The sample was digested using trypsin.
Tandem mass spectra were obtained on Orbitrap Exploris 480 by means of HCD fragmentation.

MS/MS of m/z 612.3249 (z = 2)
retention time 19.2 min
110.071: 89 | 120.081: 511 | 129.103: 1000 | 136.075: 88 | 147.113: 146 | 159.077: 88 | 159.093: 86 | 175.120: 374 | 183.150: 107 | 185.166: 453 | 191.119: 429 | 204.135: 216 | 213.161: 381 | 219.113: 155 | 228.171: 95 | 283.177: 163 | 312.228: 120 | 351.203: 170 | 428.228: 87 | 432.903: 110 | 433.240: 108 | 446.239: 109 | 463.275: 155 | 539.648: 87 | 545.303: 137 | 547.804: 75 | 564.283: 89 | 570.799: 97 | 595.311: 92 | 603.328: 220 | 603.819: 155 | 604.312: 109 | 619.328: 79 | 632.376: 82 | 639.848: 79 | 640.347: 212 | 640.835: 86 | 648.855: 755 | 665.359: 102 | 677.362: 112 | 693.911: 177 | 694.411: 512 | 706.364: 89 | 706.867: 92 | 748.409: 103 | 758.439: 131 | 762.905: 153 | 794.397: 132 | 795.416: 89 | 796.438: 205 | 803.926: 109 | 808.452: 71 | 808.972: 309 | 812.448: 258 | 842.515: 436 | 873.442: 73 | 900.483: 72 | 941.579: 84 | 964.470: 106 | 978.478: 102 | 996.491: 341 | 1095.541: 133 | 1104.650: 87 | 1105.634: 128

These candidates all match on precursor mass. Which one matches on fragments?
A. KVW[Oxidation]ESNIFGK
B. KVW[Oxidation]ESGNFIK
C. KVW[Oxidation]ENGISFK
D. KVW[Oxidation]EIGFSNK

The answer is KVW[Oxidation]ESNIFGK, option A.

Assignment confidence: 90%
Identified fragments:
120.081 imm(F)
129.103 y1-H2O
147.113 y1
159.093 imm(W)
204.135 y2
228.171 b2
351.203 y3
428.228 b7-H2O++
603.328 p-H2O++
603.819 p-NH3++
665.359 y6
794.397 y7
873.442 b7
978.478 y8-H2O
996.491 y8
1095.541 y9